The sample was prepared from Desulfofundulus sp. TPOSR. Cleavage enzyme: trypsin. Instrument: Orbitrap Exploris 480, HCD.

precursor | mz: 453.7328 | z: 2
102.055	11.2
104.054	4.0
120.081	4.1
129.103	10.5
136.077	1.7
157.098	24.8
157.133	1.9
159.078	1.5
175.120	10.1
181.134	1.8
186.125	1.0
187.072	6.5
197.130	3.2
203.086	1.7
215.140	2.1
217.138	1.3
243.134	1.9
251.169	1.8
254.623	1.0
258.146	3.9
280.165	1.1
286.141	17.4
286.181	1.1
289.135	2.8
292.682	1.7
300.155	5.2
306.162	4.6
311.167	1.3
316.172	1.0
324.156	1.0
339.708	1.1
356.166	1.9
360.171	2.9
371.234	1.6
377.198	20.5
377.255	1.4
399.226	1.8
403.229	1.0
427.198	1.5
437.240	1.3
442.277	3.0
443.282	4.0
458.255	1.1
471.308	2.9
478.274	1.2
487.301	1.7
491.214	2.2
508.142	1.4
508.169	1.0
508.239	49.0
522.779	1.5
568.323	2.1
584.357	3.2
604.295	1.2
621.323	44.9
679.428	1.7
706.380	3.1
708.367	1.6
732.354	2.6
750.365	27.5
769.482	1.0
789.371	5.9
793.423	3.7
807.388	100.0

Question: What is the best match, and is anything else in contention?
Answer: VGELMAMR (prob. 0.99)

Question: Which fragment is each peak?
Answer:
y1 175.12
y2 306.16
y3 377.20
y4 508.24
y4++ 254.62
y5 621.32
y5++ 311.17
y6 750.37
y7 807.39
b2 157.10
b3 286.14
b4 399.23
y2-NH3 289.14
y3-NH3 360.17
y4-NH3 491.21
y5-NH3 604.30
y7-H2O 789.37
a2 129.10
a3 258.15
a4 371.23
int(GE-CO) 159.08
int(GE) 187.07
int(MA) 203.09
int(EL-CO) 215.14
int(EL) 243.13
int(GEL) 300.16
int(LMA) 316.17
E immonium 102.06
M immonium 104.05

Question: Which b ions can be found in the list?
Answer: b2, b3 and b4.

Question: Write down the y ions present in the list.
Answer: y1, y2, y3, y4, y5, y6 and y7.

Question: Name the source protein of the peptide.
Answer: Acetaldehyde dehydrogenase (GFC01_10180, A0A6N7IST6, Desulfofundulus thermobenzoicus), residues 277 to 284 (shared; other genes: 1).

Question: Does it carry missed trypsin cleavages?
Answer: No, none.